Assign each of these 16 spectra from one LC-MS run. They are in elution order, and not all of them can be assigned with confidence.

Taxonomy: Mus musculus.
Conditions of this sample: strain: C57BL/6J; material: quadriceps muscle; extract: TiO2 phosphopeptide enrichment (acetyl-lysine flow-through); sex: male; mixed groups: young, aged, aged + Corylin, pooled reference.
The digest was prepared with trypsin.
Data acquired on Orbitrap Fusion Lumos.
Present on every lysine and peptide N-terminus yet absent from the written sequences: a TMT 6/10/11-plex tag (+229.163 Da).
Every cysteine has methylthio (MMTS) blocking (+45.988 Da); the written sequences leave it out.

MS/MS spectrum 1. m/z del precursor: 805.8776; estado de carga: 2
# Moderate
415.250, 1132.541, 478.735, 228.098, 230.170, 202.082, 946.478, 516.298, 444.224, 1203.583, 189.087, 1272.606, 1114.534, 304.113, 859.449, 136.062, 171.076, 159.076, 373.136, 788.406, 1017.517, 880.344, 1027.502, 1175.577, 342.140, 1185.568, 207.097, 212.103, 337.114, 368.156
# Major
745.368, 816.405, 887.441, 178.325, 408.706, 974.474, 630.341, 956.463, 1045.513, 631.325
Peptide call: GQTN(+0.98)NAASASASNST
Confidence: weak, 55%
Could also be: GQTNN(+0.98)AASASASNST (weak, 45%)
Neutral mass: 1609.741 Da
Annotated peaks (first sequence): 159.08 int. AS | 189.09 y2-H2O | 202.08 int. SN | 207.10 y2 | 230.17 whole tag | 304.11 y3-NH3 | 415.25 b2 | 516.30 b3 | 631.33 b4 | 745.37 b5 | 788.41 a6 | 816.41 b6 | 859.45 a7 | 887.44 b7 | 946.48 a8 | 956.46 b8-H2O | 974.47 b8 | 1017.52 a9 | 1027.50 b9-H2O | 1045.51 b9 | 1114.53 b10-H2O | 1132.54 b10 | 1175.58 a11 | 1185.57 b11-H2O | 1203.58 b11 | 1272.61 b12-H2O

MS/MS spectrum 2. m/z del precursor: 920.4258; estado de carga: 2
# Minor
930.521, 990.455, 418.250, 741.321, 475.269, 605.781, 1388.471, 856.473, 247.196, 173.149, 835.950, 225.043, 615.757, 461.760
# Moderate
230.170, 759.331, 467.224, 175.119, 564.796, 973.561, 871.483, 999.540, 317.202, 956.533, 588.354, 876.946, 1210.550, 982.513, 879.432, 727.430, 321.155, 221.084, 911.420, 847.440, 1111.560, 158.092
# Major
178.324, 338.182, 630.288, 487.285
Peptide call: STGLREGCEYEYR selected as M+2
Confidence: very strong, 99%
PTMs: only the fixed ones
Elemental formula: C74[13C]4H121N20[15N]O26S2
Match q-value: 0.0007
Neutral mass: 1838.837 Da (M+2 peak)
Residues the ladder does not order: R5-G7
Annotated peaks: 158.09 y1-NH3 | 175.12 y1 | 230.17 whole tag | 317.20 b1 | 321.16 y2-NH3 | 338.18 y2 | 418.25 b2 | 467.22 y3 | 475.27 b3 | 588.35 b4 | 630.29 y4 | 727.43 b5-NH3 | 741.32 y5-H2O | 759.33 y5 | 856.47 b6-NH3 | 930.52 b7

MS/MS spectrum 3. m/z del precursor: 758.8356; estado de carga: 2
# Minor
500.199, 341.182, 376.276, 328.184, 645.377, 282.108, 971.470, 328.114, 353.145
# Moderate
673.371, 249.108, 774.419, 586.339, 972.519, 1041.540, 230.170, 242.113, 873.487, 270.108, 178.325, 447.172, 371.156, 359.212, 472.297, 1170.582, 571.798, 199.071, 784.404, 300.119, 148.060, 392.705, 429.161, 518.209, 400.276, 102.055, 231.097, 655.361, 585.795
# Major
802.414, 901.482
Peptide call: ELNSEVAS(+79.97)ETE
Confidence: very strong, 99%
PTMs: phosphorylation on S8
Elemental formula: C56[13C]4H99N13[15N]O29P
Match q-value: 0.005
Neutral mass: 1515.657 Da
Residues the ladder does not order: S8-E9
Annotated peaks: 102.06 E immonium | 148.06 y1 | 230.17 whole tag | 231.10 y2-H2O | 249.11 y2 | 359.21 b1 | 447.17 y4-H3PO4 | 472.30 b2 | 518.21 y5-H3PO4 | 586.34 b3 | 645.38 a4 | 655.36 b4-H2O | 673.37 b4 | 774.42 a5 | 784.40 b5-H2O | 802.41 b5 | 873.49 a6 | 901.48 b6 | 972.52 b7 | 1041.54 b8-H3PO4 | 1170.58 b9-H3PO4

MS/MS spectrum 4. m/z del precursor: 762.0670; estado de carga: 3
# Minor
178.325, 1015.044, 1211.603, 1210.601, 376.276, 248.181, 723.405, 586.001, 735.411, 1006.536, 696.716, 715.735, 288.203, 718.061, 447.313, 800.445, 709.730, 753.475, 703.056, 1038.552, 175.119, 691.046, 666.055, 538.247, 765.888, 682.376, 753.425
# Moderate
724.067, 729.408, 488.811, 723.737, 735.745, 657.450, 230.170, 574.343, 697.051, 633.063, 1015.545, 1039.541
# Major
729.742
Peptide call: S(+79.97)N(+0.98)RPVSADGNYRPLAK
Confidence: weak, 45%
Could also be: S(+79.97)NRPVSADGN(+0.98)YRPLAK (very weak, 15%); SNRPVS(+79.97)ADGNYRPLAK selected as M+1 (very weak, 5%)
Neutral mass: 2283.179 Da
Annotated peaks (first sequence): 230.17 whole tag | 376.28 y1 | 447.31 y2 | 488.81 y6++ | 574.34 y8++ | 657.45 y4 | 729.41 parent-H3PO4+++ | 800.45 y13-NH3++ | 1039.54 b8-H3PO4 | 1210.60 b10-H3PO4 | 1211.60 b10-H3PO4 13C

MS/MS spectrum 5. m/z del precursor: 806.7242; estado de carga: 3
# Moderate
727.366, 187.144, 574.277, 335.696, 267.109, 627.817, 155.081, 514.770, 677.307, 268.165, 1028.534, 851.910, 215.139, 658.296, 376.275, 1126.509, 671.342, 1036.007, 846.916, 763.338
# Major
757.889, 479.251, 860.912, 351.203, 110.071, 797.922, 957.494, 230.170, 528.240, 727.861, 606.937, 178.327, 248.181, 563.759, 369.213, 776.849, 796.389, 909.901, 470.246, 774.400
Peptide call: RQSS(+79.97)TADAPEAQHEPGITIT
Confidence: moderate, 65%
Could also be: RQS(+79.97)STADAPEAQHEPGITIT (very weak, 20%)
Neutral mass: 2417.151 Da
Annotated peaks (first sequence): 110.07 H immonium | 215.14 y2-H2O | 230.17 whole tag | 268.17 int. PGI | 335.70 b4-H3PO4++ | 369.21 int. PGIT | 479.25 b7-H3PO4++ | 514.77 b8-H3PO4++ | 528.24 b7++ | 563.76 b8++ | 627.82 b10-H3PO4++ | 727.37 b12-H3PO4++ | 957.49 b7-H3PO4 | 1028.53 b8-H3PO4 | 1126.51 b8

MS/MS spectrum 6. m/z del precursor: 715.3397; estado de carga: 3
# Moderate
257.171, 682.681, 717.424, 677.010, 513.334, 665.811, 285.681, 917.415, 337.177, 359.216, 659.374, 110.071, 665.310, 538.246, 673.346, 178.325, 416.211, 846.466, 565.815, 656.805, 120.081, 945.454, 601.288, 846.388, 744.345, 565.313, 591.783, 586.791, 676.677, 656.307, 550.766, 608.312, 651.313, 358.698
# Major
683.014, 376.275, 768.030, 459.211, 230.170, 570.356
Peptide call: RGDDEDIS(+79.97)TEFGHK
Confidence: weak, 60%
Could also be: RGDDEDIST(+79.97)EFGHK (weak, 40%)
Neutral mass: 2142.997 Da
Annotated peaks (first sequence): 110.07 H immonium | 120.08 F immonium | 230.17 whole tag | 257.17 y2++ | 285.68 y3++ | 337.18 b4++ | 359.22 y4++ | 376.28 y1 | 459.21 b6++ | 513.33 y2 | 565.31 y8-H3PO4++ | 565.82 y8-H3PO4++ 13C | 570.36 y3 | 665.31 b10-H3PO4++ | 665.81 b10-H3PO4++ 13C | 673.35 b4 | 682.68 parent-H3PO4+++ | 717.42 y4 | 846.47 y5 | 917.42 b6

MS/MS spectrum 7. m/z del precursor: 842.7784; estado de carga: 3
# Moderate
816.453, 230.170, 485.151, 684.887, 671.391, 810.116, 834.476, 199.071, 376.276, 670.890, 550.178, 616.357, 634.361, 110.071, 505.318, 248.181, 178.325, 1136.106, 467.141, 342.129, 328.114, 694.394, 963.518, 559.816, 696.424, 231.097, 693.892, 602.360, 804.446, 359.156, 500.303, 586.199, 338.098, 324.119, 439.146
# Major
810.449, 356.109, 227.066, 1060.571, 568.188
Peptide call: EGS(+79.97)KEFIHPQSIEEK selected as M+1
Confidence: moderate, 70%
Neutral mass: 2525.313 Da (M+1 peak)
Annotated peaks: 110.07 H immonium | 230.17 whole tag | 376.28 y1 | 505.32 y2 | 559.82 b6-H3PO4++ | 616.36 y3-H2O | 634.36 y3 | 684.89 b8-H3PO4++ | 816.45 y5-H2O | 834.48 y5

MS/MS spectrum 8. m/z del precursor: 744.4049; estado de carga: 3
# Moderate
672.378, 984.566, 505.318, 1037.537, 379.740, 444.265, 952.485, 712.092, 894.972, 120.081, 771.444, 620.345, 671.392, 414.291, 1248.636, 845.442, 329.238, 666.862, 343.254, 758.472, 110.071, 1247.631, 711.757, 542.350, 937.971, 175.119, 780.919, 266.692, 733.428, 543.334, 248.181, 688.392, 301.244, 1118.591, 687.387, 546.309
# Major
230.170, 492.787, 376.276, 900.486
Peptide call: VN(+0.98)VEVEFAEPEPERK
Confidence: very strong, 99%
PTMs: deamidation on N2
Elemental formula: C94[13C]8H161N21[15N]2O32
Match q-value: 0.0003
Neutral mass: 2230.193 Da
Residues the ladder does not order: F7-A8, P10-E11, P12-E13
Annotated peaks: 120.08 F immonium | 230.17 whole tag | 266.69 y2++ | 301.24 a1 | 329.24 b1 | 376.28 y1 | 379.74 y4++ | 444.27 b2 | 492.79 y6++ | 543.33 b3 | 672.38 b4 | 758.47 y4 | 771.44 b5 | 900.49 b6 | 984.57 y6 | 1118.59 b8 | 1247.63 b9 | 1248.64 b9 13C

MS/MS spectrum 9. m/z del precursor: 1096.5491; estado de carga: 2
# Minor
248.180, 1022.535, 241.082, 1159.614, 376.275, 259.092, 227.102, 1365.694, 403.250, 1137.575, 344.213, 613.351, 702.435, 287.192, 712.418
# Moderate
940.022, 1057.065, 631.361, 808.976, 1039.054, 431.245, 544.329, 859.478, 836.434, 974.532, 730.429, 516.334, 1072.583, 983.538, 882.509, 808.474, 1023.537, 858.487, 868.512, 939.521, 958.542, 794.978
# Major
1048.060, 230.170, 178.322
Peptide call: GGSISVQVN(+0.98)S(+79.97)VKFDSE
Confidence: moderate, 65%
Could also be: GGSISVQ(+0.98)VNS(+79.97)VKFDSE (very weak, 20%)
Neutral mass: 2191.084 Da
Annotated peaks (first sequence): 230.17 whole tag | 287.19 b1 | 344.21 b2 | 403.25 a3 | 431.25 b3 | 516.33 a4 | 544.33 b4 | 613.35 b5-H2O | 631.36 b5 | 702.44 a6 | 712.42 b6-H2O | 730.43 b6 | 836.43 y5-H2O | 858.49 b7 | 1022.54 y7-H3PO4 | 1072.58 b9

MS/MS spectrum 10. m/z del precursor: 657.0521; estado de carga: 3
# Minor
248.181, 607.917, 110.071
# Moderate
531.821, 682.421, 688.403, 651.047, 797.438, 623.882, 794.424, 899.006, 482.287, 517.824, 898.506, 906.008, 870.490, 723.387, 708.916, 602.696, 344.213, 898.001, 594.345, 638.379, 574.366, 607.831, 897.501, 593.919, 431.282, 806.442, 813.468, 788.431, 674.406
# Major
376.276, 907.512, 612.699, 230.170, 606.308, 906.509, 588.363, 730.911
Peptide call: NFDKVLAEW(+31.99)K
Confidence: strong, 90%
PTMs: dioxidation on W9
Elemental formula: C83[13C]12H148N17[15N]3O24
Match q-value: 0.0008
Neutral mass: 1968.134 Da
Residues the ladder does not order: F2-D3
Annotated peaks: 230.17 whole tag | 344.21 b1 | 376.28 y1 | 482.29 b4++ | 531.82 b5++ | 588.36 b6++ | 594.35 y2 | 606.31 b3 | 623.88 b7++ | 651.05 parent-H2O+++ | 682.42 y7++ | 688.40 b8++ | 723.39 y3 | 788.43 b9-H2O++ | 794.42 y4 | 797.44 b9++ | 813.47 y9++ | 907.51 y5

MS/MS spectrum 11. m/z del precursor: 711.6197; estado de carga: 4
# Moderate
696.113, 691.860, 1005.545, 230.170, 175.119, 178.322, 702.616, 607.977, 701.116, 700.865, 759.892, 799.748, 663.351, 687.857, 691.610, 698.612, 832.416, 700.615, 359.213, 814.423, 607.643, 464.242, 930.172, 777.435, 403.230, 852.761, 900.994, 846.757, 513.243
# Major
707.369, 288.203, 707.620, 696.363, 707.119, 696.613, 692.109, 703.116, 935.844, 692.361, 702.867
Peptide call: EAFTVIDQNRDGIIDKEDLR plus a calcium ion in place of two protons (+37.947 Da), site not determined
Confidence: weak, 40%
Neutral mass: 2842.450 Da
Annotated peaks: 175.12 y1 | 230.17 whole tag | 288.20 y2 | 359.21 b1 | 403.23 y3 | 513.24 y6-NH3++ | 663.35 y9++ | 707.12 parent-H2O++++ | 707.37 parent-NH3++++ | 707.62 parent-NH3++++ 13C | 759.89 b11++ | 777.44 b5 | 814.42 b17+++ | 852.76 b18+++ | 1005.55 b7

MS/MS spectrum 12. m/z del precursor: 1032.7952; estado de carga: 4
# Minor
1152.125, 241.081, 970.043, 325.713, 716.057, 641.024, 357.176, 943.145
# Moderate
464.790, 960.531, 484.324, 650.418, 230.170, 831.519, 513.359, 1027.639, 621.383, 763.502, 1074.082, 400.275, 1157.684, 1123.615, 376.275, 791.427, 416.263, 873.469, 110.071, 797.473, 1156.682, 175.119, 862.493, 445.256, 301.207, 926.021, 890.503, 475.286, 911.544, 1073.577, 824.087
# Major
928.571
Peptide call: AVLHIGEEGTKEGAS(+79.97)PEVGSLDQQEVPPLHPVIR selected as M+1
Confidence: strong, 95%
PTMs: phosphorylation on S15
Elemental formula: C173[13C]8H295N46[15N]2O59P
Neutral mass: 4127.152 Da (M+1 peak)
Residues the ladder does not order: G6-E7, E8-K11, E12-G13, S15-Q24, P28-L29, P31-I33
Annotated peaks: 110.07 H immonium | 175.12 y1 | 230.17 whole tag | 301.21 b1 | 325.71 b4++ | 357.18 int. LDQ | 400.28 b2 | 416.26 y7++ | 445.26 int. PPLH | 464.79 y8++ | 475.29 b7++ | 484.32 y4 | 513.36 b3 | 621.38 y5 | 650.42 b4 | 763.50 b5 | 797.47 b11++ | 831.52 y7 | 890.50 b13++ | 911.54 y8-NH3 | 926.02 b14++ | 928.57 y8 | 960.53 b15-H3PO4++ | 1027.64 y9 | 1073.58 b17-H3PO4++ | 1074.08 b17-H3PO4++ 13C | 1156.68 y10 | 1157.68 y10 13C

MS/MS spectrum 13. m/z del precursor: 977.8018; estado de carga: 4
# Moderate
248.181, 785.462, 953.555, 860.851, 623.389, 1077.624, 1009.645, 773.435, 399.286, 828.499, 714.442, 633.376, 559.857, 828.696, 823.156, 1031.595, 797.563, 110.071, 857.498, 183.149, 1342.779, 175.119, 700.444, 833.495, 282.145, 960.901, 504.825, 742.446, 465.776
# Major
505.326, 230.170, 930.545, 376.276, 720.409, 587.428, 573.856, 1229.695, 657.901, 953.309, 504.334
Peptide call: KPLPDHVS(+79.97)IVEPKDEILPTTPISEQK selected as M+1
Confidence: very strong, 99%
PTMs: phosphorylation on S8
Elemental formula: C163[13C]16H297N36[15N]4O53P
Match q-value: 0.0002
Neutral mass: 3907.178 Da (M+1 peak)
Residues the ladder does not order: P2-L3, P4-D5, S8-E11, P12-I16, P18-T19
Annotated peaks: 110.07 H immonium | 230.17 whole tag | 376.28 y1 | 399.29 b3++ | 465.78 y6++ | 504.33 y2 | 505.33 b5++ | 573.86 b6++ | 587.43 b1 | 623.39 b7++ | 633.38 y3 | 657.90 b8-H3PO4++ | 714.44 b9-H3PO4++ | 720.41 y4 | 797.56 b3 | 828.50 b11-H3PO4++ | 833.50 y5 | 930.55 y6 | 1009.65 b5 | 1031.60 y7 | 1077.62 y15++ | 1229.70 y9 | 1342.78 y10

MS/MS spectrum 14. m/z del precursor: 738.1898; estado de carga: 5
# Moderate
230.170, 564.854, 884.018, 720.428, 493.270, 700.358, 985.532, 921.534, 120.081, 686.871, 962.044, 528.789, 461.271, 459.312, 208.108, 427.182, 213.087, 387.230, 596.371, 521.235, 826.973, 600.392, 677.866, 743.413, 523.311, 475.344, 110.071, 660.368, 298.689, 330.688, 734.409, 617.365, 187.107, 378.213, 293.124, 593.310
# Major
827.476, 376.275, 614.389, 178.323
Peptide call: LEGEIKVPDVDISS(+79.97)PGIN(+0.98)VEAPDIHM(+15.99)K
Confidence: moderate, 70%
Could also be: LEGEIKVPDVDISS(+79.97)PGINVEAPDIHM(+15.99)K selected as M+1 (very weak, 15%)
Neutral mass: 3685.913 Da
Annotated peaks (first sequence): 110.07 H immonium | 213.09 int. PD | 230.17 whole tag | 298.69 y3-CH4SO++ | 330.69 y3++ | 376.28 y1 | 387.23 y4++ | 427.18 int. PDVD | 459.31 y2-CH4SO | 461.27 y6-CH4SO++ | 493.27 y6++ | 523.31 y2 | 528.79 y7++ | 564.85 b6++ | 593.31 y8++ | 596.37 y3-CH4SO | 600.39 int. EIK | 614.39 b7++ | 660.37 y3 | 700.36 y10++ | 720.43 b9++ | 827.48 b11++ | 884.02 b12++ | 921.53 y6-CH4SO | 962.04 b14-H3PO4++ | 985.53 y6

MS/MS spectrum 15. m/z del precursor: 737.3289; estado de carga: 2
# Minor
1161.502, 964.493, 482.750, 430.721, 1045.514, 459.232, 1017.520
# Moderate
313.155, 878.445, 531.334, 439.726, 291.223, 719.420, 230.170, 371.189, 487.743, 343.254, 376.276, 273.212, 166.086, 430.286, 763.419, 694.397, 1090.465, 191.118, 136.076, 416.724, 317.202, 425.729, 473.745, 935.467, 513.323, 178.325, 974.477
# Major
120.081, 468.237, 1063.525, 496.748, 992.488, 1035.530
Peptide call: LSTYS(+79.97)DGGAFF
Confidence: very strong, 99%
PTMs: phosphorylation on S5
Elemental formula: C62[13C]4H94N12[15N]O23P
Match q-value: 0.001
Neutral mass: 1472.643 Da
Residues the ladder does not order: S5-G8
Annotated peaks: 120.08 F immonium | 136.08 Y immonium | 166.09 y1 | 230.17 whole tag | 313.16 y2 | 343.25 b1 | 430.29 b2 | 513.32 b3-H2O | 531.33 b3 | 694.40 b4 | 763.42 b5-H3PO4 | 878.45 b6-H3PO4 | 935.47 b7-H3PO4 | 992.49 b8-H3PO4 | 1063.53 b9-H3PO4 | 1090.47 b8 | 1161.50 b9

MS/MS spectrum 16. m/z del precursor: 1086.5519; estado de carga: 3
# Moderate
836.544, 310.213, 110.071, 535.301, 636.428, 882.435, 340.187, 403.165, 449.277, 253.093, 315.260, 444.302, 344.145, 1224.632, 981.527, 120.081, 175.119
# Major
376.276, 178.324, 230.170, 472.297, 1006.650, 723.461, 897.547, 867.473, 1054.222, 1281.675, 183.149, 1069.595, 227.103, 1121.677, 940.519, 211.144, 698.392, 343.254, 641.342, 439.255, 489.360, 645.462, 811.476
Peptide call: IEPELEGS(+79.97)SAVTSHDSSTN(+0.98)GLISFIK
Confidence: moderate, 80%
Could also be: IEPELEGS(+79.97)SAVTSHDSSTNGLISFIK selected as M+1 (very weak, 5%)
Neutral mass: 3256.634 Da
Annotated peaks (first sequence): 110.07 H immonium | 120.08 F immonium | 227.10 int. EP | 230.17 whole tag | 253.09 int. HD | 315.26 a1 | 340.19 int. PEL | 343.25 b1 | 376.28 y1 | 444.30 a2 | 472.30 b2 | 489.36 y2 | 636.43 y3 | 698.39 b4 | 723.46 y4 | 811.48 b5 | 836.54 y5 | 882.44 b15-H3PO4++ | 940.52 b6 | 1006.65 y7 | 1121.68 y8 | 1224.63 b10-H3PO4